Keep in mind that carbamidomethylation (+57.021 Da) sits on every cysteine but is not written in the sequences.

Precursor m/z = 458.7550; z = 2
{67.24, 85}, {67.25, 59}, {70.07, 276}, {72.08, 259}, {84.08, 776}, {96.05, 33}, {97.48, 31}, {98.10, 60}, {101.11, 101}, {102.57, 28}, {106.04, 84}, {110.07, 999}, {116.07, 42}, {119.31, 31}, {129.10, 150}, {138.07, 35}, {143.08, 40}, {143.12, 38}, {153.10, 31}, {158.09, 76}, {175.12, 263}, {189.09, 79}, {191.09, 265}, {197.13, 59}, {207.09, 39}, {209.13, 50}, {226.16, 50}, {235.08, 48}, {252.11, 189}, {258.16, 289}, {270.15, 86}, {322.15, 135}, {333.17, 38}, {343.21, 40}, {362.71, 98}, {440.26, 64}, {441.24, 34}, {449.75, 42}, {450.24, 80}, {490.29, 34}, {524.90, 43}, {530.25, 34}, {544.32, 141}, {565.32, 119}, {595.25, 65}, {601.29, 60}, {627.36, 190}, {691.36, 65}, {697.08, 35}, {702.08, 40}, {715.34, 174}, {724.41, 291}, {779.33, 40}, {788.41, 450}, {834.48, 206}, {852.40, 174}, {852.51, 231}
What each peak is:
| m/z | ion |
|---|---|
| 175.12 | y1 |
| 691.36 | y7 |
| 788.41 | y8 |
| 226.16 | b2 |
| 158.09 | y1-NH3 |
| 627.36 | y7-CH4SO |
| 724.41 | y8-CH4SO |
| 209.13 | b2-NH3 |
| 101.11 | a1 |
| 449.75 | precursor-H2O^2 |
| 450.24 | precursor-NH3^2 |
| 70.07 | immonium P |
| 72.08 | immonium V |
| 84.08 | immonium K-NH3 |
Peptide matches:
1. KPM[+15.9949]GAAVAR (prob. 99%)
Monoisotopic mass: 915.4960 Da
Intensity explained: 39%
Backbone bonds with an ion: 3 of 8
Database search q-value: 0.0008
Precursor neutral mass: 915.495 Da
Stretches of unproven order: M3-A8

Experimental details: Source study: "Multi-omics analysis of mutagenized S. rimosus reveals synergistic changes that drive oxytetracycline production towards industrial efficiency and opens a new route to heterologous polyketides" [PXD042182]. Material from Streptomyces rimosus subsp. rimosus was analysed. Conditions of this sample: material: cells. The sample was digested using trypsin. The mass spectrometer used for acquisition was Q Exactive HF. The software merged each recognised isotope cluster into one peak at charge 1.